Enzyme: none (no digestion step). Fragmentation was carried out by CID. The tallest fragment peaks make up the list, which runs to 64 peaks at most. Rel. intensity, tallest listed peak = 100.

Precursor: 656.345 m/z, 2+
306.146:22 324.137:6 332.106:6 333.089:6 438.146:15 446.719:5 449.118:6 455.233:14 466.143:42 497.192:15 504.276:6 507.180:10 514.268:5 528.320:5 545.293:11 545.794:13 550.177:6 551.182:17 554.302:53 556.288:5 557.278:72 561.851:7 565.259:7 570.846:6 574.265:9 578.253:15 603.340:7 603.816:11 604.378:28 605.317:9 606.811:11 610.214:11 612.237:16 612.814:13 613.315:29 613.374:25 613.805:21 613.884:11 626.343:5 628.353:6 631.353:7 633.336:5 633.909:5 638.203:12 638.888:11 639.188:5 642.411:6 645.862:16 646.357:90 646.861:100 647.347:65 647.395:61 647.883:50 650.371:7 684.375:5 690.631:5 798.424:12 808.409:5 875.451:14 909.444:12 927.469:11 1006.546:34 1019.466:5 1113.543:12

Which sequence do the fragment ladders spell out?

Precursor m/z 656.345 at 2+ works out to 1310.675 Da neutral mass.

Reading the y ions from the C-terminus, with water plus a proton (19.018) as the start:
y2 306.146: +287.128 = perhaps M + R, or T + W (order unknown)
y4 556.288: +250.142 = perhaps H + L/I (order unknown)
y5 684.375: +128.087 = K
y6 798.424: +114.049 = N
y7 927.469: +129.045 = E
y8 1113.543: +186.074 = W
From: last y ion; to: whole peptide (MH+); difference: 198.14 = maybe V + V

b ladder as read from the N-terminus, with a proton (1.007) as the base:
b? 514.268: +513.261 = a stretch of undetermined residues
b? 1006.546: +492.278 = a stretch of undetermined residues
From the last b ion to the whole peptide (MH+ - H2O): 287.13 = perhaps M + R, or T + W (order unknown)

The steps fix [198.14]WENK[250.142][287.128], where a mass stands for residues that they leave open.

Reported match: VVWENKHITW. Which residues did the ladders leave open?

Gap 198.14 -> VV (198.137)
Gap 250.142 -> HI (250.143)
Gap 287.128 -> TW (287.127)
Peptide mass: 1310.677 Da (calculated).

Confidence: high, 99%
Peaks accounted for:
y2 306.146
y4 556.288
y5 684.375
y6 798.424
y7 927.469
y8 1113.543
y8²⁺ 557.278
y9²⁺ 606.811
b4 514.268
b8 1006.546
b9²⁺ 554.302
y7-H2O²⁺ 455.233
b7-H2O 875.451
b9-H2O²⁺ 545.293
b9-NH3²⁺ 545.794
parent-H2O²⁺ 647.347